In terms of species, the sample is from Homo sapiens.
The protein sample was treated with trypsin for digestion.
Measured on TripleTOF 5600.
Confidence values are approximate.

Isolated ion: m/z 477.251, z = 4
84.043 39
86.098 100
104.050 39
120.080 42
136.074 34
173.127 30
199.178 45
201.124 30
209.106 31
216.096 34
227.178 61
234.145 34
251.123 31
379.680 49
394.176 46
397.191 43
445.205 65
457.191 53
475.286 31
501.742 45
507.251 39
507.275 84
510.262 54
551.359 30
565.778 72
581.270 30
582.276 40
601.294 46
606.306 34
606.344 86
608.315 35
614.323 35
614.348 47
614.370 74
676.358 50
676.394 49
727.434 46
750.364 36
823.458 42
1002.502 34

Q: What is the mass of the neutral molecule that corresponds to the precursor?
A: 1904.975 Da. Working: subtract the proton mass 1.00728 from the m/z, then multiply by 4.

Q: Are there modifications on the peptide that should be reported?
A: Reportable modification: yes; carbamidomethylation on C15.

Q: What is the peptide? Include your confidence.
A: AHVSPHEMLQAVVLC(cam)SK, probability 0.90

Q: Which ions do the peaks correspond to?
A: {"234.15": "y2", "394.18": "y3", "507.25": "y4", "209.11": "b2", "379.68": "b7^2", "445.21": "b8^2", "1002.50": "b9", "501.74": "b9^2", "565.78": "b10^2", "601.29": "b11^2", "86.10": "imm. L/I", "104.05": "imm. M"}